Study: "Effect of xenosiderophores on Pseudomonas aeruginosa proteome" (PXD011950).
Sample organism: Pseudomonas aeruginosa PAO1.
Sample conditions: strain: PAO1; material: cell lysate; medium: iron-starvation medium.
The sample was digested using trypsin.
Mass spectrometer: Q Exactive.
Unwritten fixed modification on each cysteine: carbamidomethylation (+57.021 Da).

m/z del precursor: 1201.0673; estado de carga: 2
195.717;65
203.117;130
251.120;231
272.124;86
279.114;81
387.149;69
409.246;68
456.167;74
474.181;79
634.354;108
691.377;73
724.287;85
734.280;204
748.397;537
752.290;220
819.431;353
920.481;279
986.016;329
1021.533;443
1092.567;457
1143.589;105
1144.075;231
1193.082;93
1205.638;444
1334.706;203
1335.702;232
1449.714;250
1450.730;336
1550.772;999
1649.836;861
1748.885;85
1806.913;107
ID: FMSDDGVVTDELATTAGGPQYVK
Confidence: very high, 99%
Alternatives: -
Molecular formula: C104H161N25O38S
Calculated mass: 2400.1155 Da
Precursor mass error: +1.9 ppm
Cleavages seen: 15 of 22
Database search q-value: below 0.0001
Species: Pseudomonas aeruginosa
Residues whose order the peaks leave open: F1-M2, S3-G6, P19-Q20, Y21-K23
Marked peaks:
251.120: a2
272.124: int. DGV
279.114: b2
387.149: int. DDGV
409.246: y3
634.354: y5
691.377: y6
734.280: b7-H2O
748.397: y7
752.290: b7
819.431: y8
920.481: y9
1021.533: y10
1092.567: y11
1205.638: y12
1334.706: y13
1335.702: y13 M+1
1449.714: y14
1450.730: y14 M+1
1550.772: y15
1649.836: y16
1748.885: y17